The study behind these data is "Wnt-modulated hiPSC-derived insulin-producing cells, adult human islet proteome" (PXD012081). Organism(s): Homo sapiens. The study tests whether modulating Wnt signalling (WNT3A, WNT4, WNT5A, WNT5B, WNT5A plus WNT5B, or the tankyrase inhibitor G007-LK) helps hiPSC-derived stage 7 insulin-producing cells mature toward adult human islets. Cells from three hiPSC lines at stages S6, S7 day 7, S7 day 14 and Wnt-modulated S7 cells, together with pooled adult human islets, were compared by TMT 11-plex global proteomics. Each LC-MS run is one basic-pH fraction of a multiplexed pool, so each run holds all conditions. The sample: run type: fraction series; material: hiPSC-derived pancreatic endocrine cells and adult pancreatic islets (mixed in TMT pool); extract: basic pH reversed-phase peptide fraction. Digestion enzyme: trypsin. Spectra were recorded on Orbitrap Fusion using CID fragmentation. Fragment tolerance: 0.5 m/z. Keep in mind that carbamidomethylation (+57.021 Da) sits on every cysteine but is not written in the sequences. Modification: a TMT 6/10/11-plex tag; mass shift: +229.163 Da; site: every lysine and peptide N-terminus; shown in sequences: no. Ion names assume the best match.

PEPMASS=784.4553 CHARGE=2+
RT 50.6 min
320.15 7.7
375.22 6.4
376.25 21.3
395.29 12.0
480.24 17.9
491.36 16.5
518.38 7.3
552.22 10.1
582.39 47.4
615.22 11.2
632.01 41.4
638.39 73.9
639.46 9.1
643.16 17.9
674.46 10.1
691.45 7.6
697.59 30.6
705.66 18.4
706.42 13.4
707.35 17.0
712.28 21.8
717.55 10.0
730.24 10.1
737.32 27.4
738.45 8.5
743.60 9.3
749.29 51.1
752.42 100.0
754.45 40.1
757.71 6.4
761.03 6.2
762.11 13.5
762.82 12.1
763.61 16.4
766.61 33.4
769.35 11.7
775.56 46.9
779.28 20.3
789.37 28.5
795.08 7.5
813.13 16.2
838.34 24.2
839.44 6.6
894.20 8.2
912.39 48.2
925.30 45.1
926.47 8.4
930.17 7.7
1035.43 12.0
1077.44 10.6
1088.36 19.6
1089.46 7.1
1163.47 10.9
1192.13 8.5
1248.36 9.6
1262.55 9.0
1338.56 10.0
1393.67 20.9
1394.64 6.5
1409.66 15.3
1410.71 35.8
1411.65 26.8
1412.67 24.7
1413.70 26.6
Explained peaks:
| m/z | ion |
|---|---|
| 518.38 | b5++ |
| 582.39 | b6++ |
| 615.22 | y5-NH3 |
| 632.01 | y5 or b7++ |
| 674.46 | b2 |
| 697.59 | b8++ |
| 775.56 | parent-H2O++ |
| 779.28 | y6 |
| 789.37 | b3 |
| 894.20 | y7 |
| 1035.43 | b5 |
| 1163.47 | b6 |
| 1262.55 | b7 |
| 1393.67 | b8 |
| 1394.64 | b8 M+1 |
Interpretation: SKDFVQVMR, 0.99
Calculated mass: 1566.8958 Da | Error: +0.2 ppm | Share of listed intensity explained: 24% | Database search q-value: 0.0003 | Protein match: DNA-dependent protein kinase catalytic subunit (PRKDC, P78527) | Residues: 2417-2425 | Organism: Homo sapiens | Neutral mass: 1566.896 Da | Residues the ladder does not order: S1-K2, F4-V5